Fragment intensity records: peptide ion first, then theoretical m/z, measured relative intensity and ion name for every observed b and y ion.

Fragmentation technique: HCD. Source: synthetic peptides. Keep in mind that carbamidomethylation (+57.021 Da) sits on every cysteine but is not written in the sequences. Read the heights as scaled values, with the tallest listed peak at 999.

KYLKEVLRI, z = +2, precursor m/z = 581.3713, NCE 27
1033.6405  626 = y8; 874.5397  38 = b7; 870.5771  999 = y7; 761.4556  48 = b6; 757.4930  671 = y6; 662.3872  35 = b5; 629.3981  549 = y5; 533.3446  153 = b4; 517.3239  548 = y8++; 515.8240  213 = b8++;
500.3555  150 = y4; 435.7922  118 = y7++; 405.2496  218 = b3; 401.2871  50 = y3; 379.2502  80 = y6++; 292.1656  184 = b2; 288.2030  53 = y2; 132.1019  21 = y1

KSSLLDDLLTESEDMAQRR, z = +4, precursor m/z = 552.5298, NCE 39
872.4724  127 = b8; 759.3883  405 = b7; 716.3643  56 = b13++; 668.3197  355 = y11++; 644.3614  138 = b6; 611.7776  999 = y10++; 608.3270  66 = b11++; 561.2538  239 = y9++; 543.8057  44 = b10++; 529.3344  70 = b5;
496.7325  396 = y8++; 416.2504  149 = b4; 388.6952  113 = y6++; 331.1818  368 = y5++; 175.1190  892 = y1

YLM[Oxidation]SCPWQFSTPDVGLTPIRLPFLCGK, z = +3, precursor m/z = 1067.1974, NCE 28
1782.9935  180 = y16; 1570.9138  210 = y14; 1471.8453  164 = y13; 1388.7010  247 = y24++; 1301.7399  167 = y11; 1265.1698  823 = y22++; 1200.6921  443 = y10; 1059.5745  999 = y19++; 986.0402  391 = y18++; 942.5242  233 = y17++;
892.0004  472 = y16++; 721.3702  247 = y6; 671.2527  286 = b5; 651.3735  123 = y11++; 600.8497  150 = y10++; 511.2221  135 = b4; 424.1901  529 = b3; 364.1649  363 = y3; 277.1547  459 = b2; 147.1128  56 = y1

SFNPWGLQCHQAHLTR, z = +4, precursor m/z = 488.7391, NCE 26
1022.4949  7 = y8; 862.4642  19 = y7; 802.3992  32 = y13++; 802.3882  32 = b7; 753.8728  261 = y12++; 725.4053  23 = y6; 689.3042  14 = b6; 660.8331  524 = y11++; 632.3224  53 = y10++; 597.3467  44 = y5;
575.7803  57 = y9++; 573.2828  231 = y14+++; 535.2686  999 = y13+++; 526.3096  32 = y4; 511.7511  51 = y8++; 502.9176  139 = y12+++; 440.8912  76 = y11+++; 431.7357  24 = y7++; 421.8840  8 = y10+++; 389.2507  21 = y3;
384.1893  9 = y9+++; 349.1506  36 = b3; 276.1666  15 = y2; 263.6584  6 = y4++; 235.1077  170 = b2; 175.1190  24 = y1

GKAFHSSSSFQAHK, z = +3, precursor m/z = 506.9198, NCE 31
978.4639  382 = y9; 891.4319  203 = y8; 804.3999  238 = y7; 667.3178  999 = y12++; 631.7993  158 = y11++; 630.3358  246 = y5; 558.2651  516 = y10++; 541.2881  159 = b5; 483.2674  216 = y4; 445.2118  105 = b9++;
355.2088  134 = y3; 314.6637  145 = b6++; 284.1717  160 = y2; 271.1477  171 = b5++; 186.1237  317 = b2; 147.1128  245 = y1

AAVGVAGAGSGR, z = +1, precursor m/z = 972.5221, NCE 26
741.3890  287 = b10; 731.3795  280 = y9; 654.3569  444 = b9; 597.3355  588 = b8; 526.2984  433 = b7; 504.2525  624 = y6; 469.2769  380 = b6; 447.2310  259 = y5; 398.2398  436 = b5; 376.1939  431 = y4;
299.1714  344 = b4; 232.1404  234 = y2; 175.1190  999 = y1

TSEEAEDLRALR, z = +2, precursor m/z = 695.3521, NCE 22
1215.5852  205 = b11; 1031.4640  43 = b9; 762.2788  590 = b7; 743.4523  115 = y6; 647.2519  57 = b6; 628.4253  999 = y5; 601.3122  103 = y10++; 536.7909  366 = y9++; 518.2093  51 = b5; 472.2696  388 = y8++;
447.1722  71 = b4; 372.2298  84 = y6++; 359.2401  77 = y3; 189.0870  37 = b2; 175.1190  410 = y1

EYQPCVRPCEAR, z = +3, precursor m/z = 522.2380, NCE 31
1030.4774  4 = b8; 887.4516  3 = y7; 718.3321  13 = y11++; 636.8004  118 = y10++; 632.2820  28 = y5; 572.7711  999 = y9++; 524.2448  80 = y8++; 515.7424  3 = b8++; 444.2294  39 = y7++; 421.1718  6 = b3;
394.6952  37 = y6++; 316.6447  3 = y5++; 293.1132  11 = b2; 246.1561  65 = y2; 175.1190  40 = y1